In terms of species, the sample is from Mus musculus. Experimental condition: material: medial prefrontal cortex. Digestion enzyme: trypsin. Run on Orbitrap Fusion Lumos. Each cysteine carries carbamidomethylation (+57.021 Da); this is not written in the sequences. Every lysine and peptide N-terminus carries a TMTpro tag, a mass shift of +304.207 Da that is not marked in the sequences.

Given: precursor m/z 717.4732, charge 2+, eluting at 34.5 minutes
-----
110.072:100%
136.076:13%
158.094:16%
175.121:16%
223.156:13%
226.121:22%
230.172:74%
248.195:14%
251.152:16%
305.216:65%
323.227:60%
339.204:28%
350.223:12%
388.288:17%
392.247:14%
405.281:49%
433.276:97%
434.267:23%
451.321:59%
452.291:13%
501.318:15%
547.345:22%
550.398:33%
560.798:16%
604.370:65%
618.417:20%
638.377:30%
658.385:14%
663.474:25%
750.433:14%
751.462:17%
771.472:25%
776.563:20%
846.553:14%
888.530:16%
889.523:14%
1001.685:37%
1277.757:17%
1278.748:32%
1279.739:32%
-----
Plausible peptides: {"QPQLIVK": "high, 95%"}
Modified residues: only the fixed ones; Formula: C54[13C]14H118N12[15N]4O16; Error: +3.9 ppm; Explained intensity: 39%; Residues the ladder does not order: P2-Q3
Labelled peaks:
-----
110.072:100% [unknown]
136.076:13% [unknown]
158.094:16% [unknown]
175.121:16% [unknown]
223.156:13% [unknown]
226.121:22% [unknown]
230.172:74% [unknown]
248.195:14% [unknown]
251.152:16% [unknown]
305.216:65% [tag ion]
323.227:60% [unknown]
339.204:28% [int PQL]
350.223:12% [unknown]
388.288:17% [unknown]
392.247:14% [unknown]
405.281:49% [a1]
433.276:97% [b1]
434.267:23% [unknown]
451.321:59% [y1]
452.291:13% [int PQLI]
501.318:15% [unknown]
547.345:22% [unknown]
550.398:33% [y2]
560.798:16% [unknown]
604.370:65% [unknown]
618.417:20% [unknown]
638.377:30% [unknown]
658.385:14% [b3]
663.474:25% [y3]
750.433:14% [unknown]
751.462:17% [unknown]
771.472:25% [b4]
776.563:20% [y4]
846.553:14% [unknown]
888.530:16% [unknown]
889.523:14% [unknown]
1001.685:37% [y6]
1277.757:17% [unknown]
1278.748:32% [unknown]
1279.739:32% [unknown]
-----